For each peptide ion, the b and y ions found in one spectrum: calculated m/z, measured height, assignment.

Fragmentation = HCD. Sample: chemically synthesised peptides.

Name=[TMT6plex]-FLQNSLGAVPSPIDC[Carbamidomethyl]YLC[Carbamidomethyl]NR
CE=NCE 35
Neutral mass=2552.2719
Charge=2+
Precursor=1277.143
│ m/z │ abundance │ Ion │
│ 175.1190 │ 12 │ y1 │
│ 289.1619 │ 3 │ y2 │
│ 377.2386 │ 40 │ b1 │
│ 449.1925 │ 7 │ y3 │
│ 490.3227 │ 28 │ b2 │
│ 562.2766 │ 5 │ y4 │
│ 618.3813 │ 26 │ b3 │
│ 725.3399 │ 4 │ y5 │
│ 732.4242 │ 22 │ b4 │
│ 819.4562 │ 27 │ b5 │
│ 885.3705 │ 69 │ y6 │
│ 932.5403 │ 23 │ b6 │
│ 989.5618 │ 33 │ b7 │
│ 1000.3975 │ 7 │ y7 │
│ 1060.5989 │ 75 │ b8 │
│ 1159.6672 │ 65 │ b9 │
│ 1210.5343 │ 18 │ y9 │
│ 1297.5664 │ 7 │ y10 │
│ 1343.7521 │ 6 │ b11 │
│ 1394.6191 │ 100 │ y11 │
│ 1493.6875 │ 17 │ y12 │
│ 1564.7246 │ 6 │ y13 │
│ 1621.7461 │ 23 │ y14 │
│ 1734.8302 │ 9 │ y15 │
│ 1821.8622 │ 9 │ y16 │
│ 1935.9052 │ 7 │ y17 │
$$$$

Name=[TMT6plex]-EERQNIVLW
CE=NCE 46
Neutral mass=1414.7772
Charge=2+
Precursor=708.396
│ m/z │ abundance │ Ion │
│ 205.0972 │ 29 │ y1 │
│ 318.1812 │ 7 │ y2 │
│ 359.2128 │ 33 │ b1 │
│ 386.7112 │ 14 │ b4 2+ │
│ 443.7326 │ 100 │ b5 2+ │
│ 488.2554 │ 42 │ b2 │
│ 500.2747 │ 19 │ b6 2+ │
│ 549.8089 │ 7 │ b7 2+ │
│ 644.3565 │ 30 │ b3 │
│ 772.4151 │ 6 │ b4 │
│ 886.4580 │ 34 │ b5 │
│ 928.5363 │ 3 │ y7 │
│ 999.5421 │ 8 │ b6 │
│ 1057.5789 │ 7 │ y8 │
│ 1098.6105 │ 2 │ b7 │
$$$$

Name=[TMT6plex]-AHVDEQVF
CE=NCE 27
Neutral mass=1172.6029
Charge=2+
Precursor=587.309
│ m/z │ abundance │ Ion │
│ 166.0863 │ 2 │ y1 │
│ 265.1547 │ 5 │ y2 │
│ 326.6844 │ 7 │ b4 2+ │
│ 391.2057 │ 7 │ b5 2+ │
│ 438.2662 │ 2 │ b2 │
│ 455.2350 │ 100 │ b6 2+ │
│ 504.7692 │ 30 │ b7 2+ │
│ 537.3347 │ 4 │ b3 │
│ 652.3616 │ 4 │ b4 │
│ 781.4042 │ 6 │ b5 │
│ 909.4628 │ 10 │ b6 │
$$$$

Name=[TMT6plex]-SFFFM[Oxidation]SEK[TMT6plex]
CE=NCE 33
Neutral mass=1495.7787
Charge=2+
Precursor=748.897
│ m/z │ abundance │ Ion │
│ 317.2022 │ 96 │ b1 │
│ 376.2757 │ 89 │ y1 │
│ 443.7307 │ 3 │ y5 2+ │
│ 464.2707 │ 87 │ b2 │
│ 505.3183 │ 42 │ y2 │
│ 592.3503 │ 64 │ y3 │
│ 611.3391 │ 100 │ b3 │
│ 739.3857 │ 24 │ y4 │
│ 758.4075 │ 76 │ b4 │
│ 886.4542 │ 20 │ y5 │
│ 905.4429 │ 9 │ b5 │
│ 992.4749 │ 3 │ b6 │
│ 1033.5226 │ 14 │ y6 │
│ 1121.5175 │ 10 │ b7 │
│ 1180.5909 │ 6 │ y7 │
$$$$

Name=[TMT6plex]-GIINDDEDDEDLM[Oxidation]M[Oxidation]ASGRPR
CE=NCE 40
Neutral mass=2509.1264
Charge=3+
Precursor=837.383
│ m/z │ abundance │ Ion │
│ 175.1190 │ 44 │ y1 │
│ 243.1508 │ 20 │ y4 2+ │
│ 272.1717 │ 52 │ y2 │
│ 286.6668 │ 7 │ y5 2+ │
│ 287.1917 │ 45 │ b1 │
│ 322.1854 │ 18 │ y6 2+ │
│ 400.2757 │ 100 │ b2 │
│ 428.2728 │ 3 │ y3 │
│ 485.2943 │ 6 │ y4 │
│ 513.3598 │ 74 │ b3 │
│ 627.4027 │ 32 │ b4 │
│ 643.3634 │ 14 │ y6 │
│ 742.4297 │ 50 │ b5 │
│ 857.4566 │ 75 │ b6 │
│ 937.4342 │ 3 │ y8 │
│ 986.4992 │ 22 │ b7 │
│ 1101.5261 │ 30 │ b8 │
│ 1216.5531 │ 31 │ b9 │
│ 1345.5957 │ 7 │ b10 │
│ 1460.6227 │ 36 │ b11 │
│ 1573.7067 │ 4 │ b12 │
$$$$

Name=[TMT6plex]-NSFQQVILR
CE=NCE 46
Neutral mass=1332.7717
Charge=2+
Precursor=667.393
│ m/z │ abundance │ Ion │
│ 175.1190 │ 100 │ y1 │
│ 288.2030 │ 14 │ y2 │
│ 344.2131 │ 37 │ b1 │
│ 401.2871 │ 11 │ y3 │
│ 431.2452 │ 75 │ b2 │
│ 500.3555 │ 7 │ y4 │
│ 578.3136 │ 79 │ b3 │
│ 628.4141 │ 5 │ y5 │
│ 706.3721 │ 77 │ b4 │
│ 756.4727 │ 5 │ y6 │
│ 834.4307 │ 61 │ b5 │
│ 903.5411 │ 5 │ y7 │
│ 933.4991 │ 10 │ b6 │
│ 990.5731 │ 5 │ y8 │
$$$$

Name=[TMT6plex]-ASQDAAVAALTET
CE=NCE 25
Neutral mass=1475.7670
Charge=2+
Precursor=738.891
│ m/z │ abundance │ Ion │
│ 249.1081 │ 17 │ y2 │
│ 350.1558 │ 33 │ y3 │
│ 463.2399 │ 17 │ y4 │
│ 534.2770 │ 6 │ y5 │
│ 605.3141 │ 11 │ y6 │
│ 631.3249 │ 11 │ b4 │
│ 702.3620 │ 11 │ b5 │
│ 773.3991 │ 72 │ b6 │
│ 872.4675 │ 89 │ b7 │
│ 943.5046 │ 67 │ b8 │
│ 1014.5417 │ 100 │ b9 │
│ 1127.6259 │ 72 │ b10 │
│ 1228.6735 │ 22 │ b11 │
$$$$

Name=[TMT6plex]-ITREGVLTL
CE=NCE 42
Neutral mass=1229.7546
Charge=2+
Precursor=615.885
│ m/z │ abundance │ Ion │
│ 132.1019 │ 32 │ y1 │
│ 233.1496 │ 100 │ y2 │
│ 343.2543 │ 47 │ b1 │
│ 346.2336 │ 3 │ y3 │
│ 365.2265 │ 18 │ b4 2+ │
│ 393.7372 │ 46 │ b5 2+ │
│ 394.2372 │ 19 │ y7 2+ │
│ 443.2714 │ 57 │ b6 2+ │
│ 444.3019 │ 23 │ b2 │
│ 445.3021 │ 7 │ y4 │
│ 499.8134 │ 36 │ b7 2+ │
│ 550.3373 │ 22 │ b8 2+ │
│ 600.4031 │ 3 │ b3 │
│ 631.3661 │ 3 │ y6 │
│ 786.4671 │ 11 │ b5 │
│ 787.4672 │ 9 │ y7 │
│ 885.5355 │ 18 │ b6 │
│ 888.5149 │ 19 │ y8 │
│ 998.6196 │ 5 │ b7 │
$$$$

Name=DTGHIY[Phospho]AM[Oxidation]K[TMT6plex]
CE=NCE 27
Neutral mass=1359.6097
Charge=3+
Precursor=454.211
│ m/z │ abundance │ Ion │
│ 217.0819 │ 13 │ b2 │
│ 262.1592 │ 20 │ y2 2+ │
│ 297.6778 │ 14 │ y3 2+ │
│ 376.2757 │ 100 │ y1 │
│ 384.1416 │ 13 │ b6 2+ │
│ 411.1623 │ 13 │ b4 │
│ 419.1926 │ 4 │ y4 2+ │
│ 419.6602 │ 11 │ b7 2+ │
│ 475.7346 │ 6 │ y5 2+ │
│ 493.1779 │ 4 │ b8 2+ │
│ 523.3112 │ 22 │ y2 │
│ 524.2463 │ 14 │ b5 │
│ 544.2641 │ 6 │ y6 2+ │
│ 572.7748 │ 72 │ y7 2+ │
│ 594.3483 │ 16 │ y3 │
│ 623.2986 │ 6 │ y8 2+ │
│ 767.2760 │ 21 │ b6 │
│ 837.3779 │ 7 │ y4 │
│ 838.3131 │ 36 │ b7 │
│ 950.4620 │ 5 │ y5 │
$$$$

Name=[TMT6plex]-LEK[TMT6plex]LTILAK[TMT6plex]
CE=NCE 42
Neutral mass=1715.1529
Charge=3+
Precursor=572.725
│ m/z │ abundance │ Ion │
│ 343.2543 │ 33 │ b1 │
│ 376.2757 │ 65 │ y1 │
│ 415.2810 │ 39 │ b3 2+ │
│ 444.3100 │ 10 │ y6 2+ │
│ 447.3128 │ 80 │ y2 │
│ 471.8231 │ 38 │ b4 2+ │
│ 472.2969 │ 35 │ b2 │
│ 522.3469 │ 100 │ b5 2+ │
│ 560.3969 │ 68 │ y3 │
│ 578.8889 │ 45 │ b6 2+ │
│ 622.9390 │ 16 │ y7 2+ │
│ 635.4310 │ 30 │ b7 2+ │
│ 670.9495 │ 12 │ b8 2+ │
│ 673.4810 │ 26 │ y4 │
│ 687.4603 │ 16 │ y8 2+ │
│ 774.5287 │ 28 │ y5 │
│ 829.5547 │ 6 │ b3 │
│ 887.6127 │ 13 │ y6 │
│ 942.6389 │ 4 │ b4 │
│ 1043.6865 │ 7 │ b5 │
│ 1156.7705 │ 6 │ b6 │
│ 1269.8546 │ 3 │ b7 │
$$$$

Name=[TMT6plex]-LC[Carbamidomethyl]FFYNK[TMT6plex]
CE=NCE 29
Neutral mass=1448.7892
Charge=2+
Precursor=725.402
│ m/z │ abundance │ Ion │
│ 343.2543 │ 98 │ b1 │
│ 376.2757 │ 33 │ y1 │
│ 490.3187 │ 37 │ y2 │
│ 503.2849 │ 48 │ b2 │
│ 650.3533 │ 39 │ b3 │
│ 653.3820 │ 56 │ y3 │
│ 797.4218 │ 42 │ b4 │
│ 800.4504 │ 54 │ y4 │
│ 947.5188 │ 44 │ y5 │
│ 960.4851 │ 29 │ b5 │
│ 1074.5280 │ 21 │ b6 │
│ 1107.5494 │ 100 │ y6 │
$$$$

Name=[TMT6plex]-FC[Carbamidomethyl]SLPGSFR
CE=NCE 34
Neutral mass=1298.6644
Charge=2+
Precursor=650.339
│ m/z │ abundance │ Ion │
│ 175.1190 │ 61 │ y1 │
│ 322.1874 │ 8 │ y2 │
│ 377.2386 │ 37 │ b1 │
│ 409.2194 │ 2 │ y3 │
│ 466.2408 │ 5 │ y4 │
│ 537.2693 │ 19 │ b2 │
│ 563.2936 │ 44 │ y5 │
│ 624.3013 │ 54 │ b3 │
│ 676.3777 │ 14 │ y6 │
│ 737.3854 │ 100 │ b4 │
│ 763.4097 │ 19 │ y7 │
│ 891.4596 │ 15 │ b6 │
│ 923.4404 │ 43 │ y8 │
│ 978.4916 │ 20 │ b7 │
│ 1125.5601 │ 14 │ b8 │
$$$$

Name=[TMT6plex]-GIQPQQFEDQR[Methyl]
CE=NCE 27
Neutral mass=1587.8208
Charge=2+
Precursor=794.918
│ m/z │ abundance │ Ion │
│ 189.1346 │ 6 │ y1 │
│ 287.1917 │ 3 │ b1 │
│ 317.1932 │ 100 │ y2 │
│ 400.2757 │ 10 │ b2 │
│ 432.2201 │ 5 │ y3 │
│ 528.3343 │ 32 │ b3 │
│ 561.2627 │ 1 │ y4 │
│ 708.3311 │ 2 │ y5 │
│ 836.3897 │ 1 │ y6 │
│ 881.5042 │ 4 │ b6 │
│ 1028.5726 │ 2 │ b7 │
│ 1061.5011 │ 16 │ y8 │
│ 1157.6152 │ 4 │ b8 │
│ 1189.5596 │ 4 │ y9 │
│ 1272.6422 │ 40 │ b9 │
│ 1302.6437 │ 1 │ y10 │
│ 1400.7008 │ 2 │ b10 │
$$$$

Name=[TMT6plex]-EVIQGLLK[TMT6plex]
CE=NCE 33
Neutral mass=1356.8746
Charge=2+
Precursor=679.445
│ m/z │ abundance │ Ion │
│ 359.2128 │ 82 │ b1 │
│ 376.2757 │ 100 │ y1 │
│ 458.2812 │ 93 │ b2 │
│ 489.3598 │ 42 │ y2 │
│ 571.3653 │ 76 │ b3 │
│ 602.4438 │ 17 │ y3 │
│ 659.4653 │ 85 │ y4 │
│ 699.4238 │ 59 │ b4 │
│ 756.4453 │ 23 │ b5 │
│ 787.5239 │ 61 │ y5 │
│ 869.5294 │ 28 │ b6 │
│ 900.6080 │ 50 │ y6 │
│ 982.6135 │ 28 │ b7 │
│ 999.6764 │ 34 │ y7 │
$$$$